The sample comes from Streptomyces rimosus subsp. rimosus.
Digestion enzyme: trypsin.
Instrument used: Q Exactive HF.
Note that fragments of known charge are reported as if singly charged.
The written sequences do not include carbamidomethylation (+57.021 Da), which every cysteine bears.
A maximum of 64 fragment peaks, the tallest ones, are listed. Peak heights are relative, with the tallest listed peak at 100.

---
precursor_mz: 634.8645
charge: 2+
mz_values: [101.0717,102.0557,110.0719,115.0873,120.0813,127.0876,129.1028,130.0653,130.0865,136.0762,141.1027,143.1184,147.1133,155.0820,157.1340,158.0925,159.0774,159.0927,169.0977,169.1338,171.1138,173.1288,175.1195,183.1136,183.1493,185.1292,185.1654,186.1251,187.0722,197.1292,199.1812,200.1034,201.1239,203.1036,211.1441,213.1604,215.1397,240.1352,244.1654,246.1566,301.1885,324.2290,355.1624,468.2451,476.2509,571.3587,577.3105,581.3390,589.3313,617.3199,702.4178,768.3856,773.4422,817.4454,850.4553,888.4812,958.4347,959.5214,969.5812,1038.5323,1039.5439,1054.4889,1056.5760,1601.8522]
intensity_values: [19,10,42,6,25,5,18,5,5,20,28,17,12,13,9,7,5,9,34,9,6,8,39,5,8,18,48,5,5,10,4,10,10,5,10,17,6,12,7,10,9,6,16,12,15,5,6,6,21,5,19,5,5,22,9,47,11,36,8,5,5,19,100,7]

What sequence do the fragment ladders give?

With a charge of 2+, the precursor at m/z 634.8645 amounts to 1267.714 Da as a neutral molecule.

The y ladder begins at 19.018 (water plus a proton) and is read from the C-terminus:
y1 175.1195: +156.1017 = R
y2 246.1566: +71.0371 = A
y4 476.2509: +230.0943 = maybe E + T, or M + V; order not shown
y5 589.3313: +113.0804 = L/I
y6 702.4178: +113.0865 = L/I
y7 817.4454: +115.0276 = D
y8 888.4812: +71.0358 = A
y9 959.5214: +71.0402 = A
y10 1056.5760: +97.0546 = P
Interval from the last y ion to the full peptide (MH+): 212.15 = maybe L/I + V; order not shown

That gives <212.15>PAADLL<230.0943>AR; these steps do not settle the rest. Leu and Ile weigh the same, so both are written L.

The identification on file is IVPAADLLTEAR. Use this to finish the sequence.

The gap of 212.15 is IV, calculated 212.152.
The gap of 230.0943 is TE, calculated 230.090.
Total: 1267.714 Da calculated, 1267.714 Da from the precursor.

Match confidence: almost certain
Interpreted peaks:
| m/z | ion |
|---|---|
| 175.1195 | y_1+ +R |
| 246.1566 | y_2+ +A |
| 476.2509 | y_4+ +TE |
| 589.3313 | y_5+ +L |
| 702.4178 | y_6+ +L |
| 817.4454 | y_7+ +D |
| 888.4812 | y_8+ +A |
| 959.5214 | y_9+ +A |
| 1056.5760 | y_10+ +P |
| 213.1604 | b_2+ +IV |
| 158.0925 | y_1-NH3+ |
| 1039.5439 | y_10-NH3+ |
| 185.1654 | a_2+ |
| 141.1027 | internal PA-CO |
| 159.0774 | internal AD-CO |
| 169.0977 | internal PA |
| 169.1338 | internal VP-CO |
| 187.0722 | internal AD |
| 197.1292 | internal VP |
| 215.1397 | internal LT |
| 240.1352 | internal PAA |
| 355.1624 | internal PAAD |
| 468.2451 | internal PAADL |
| 102.0557 | Imm-E |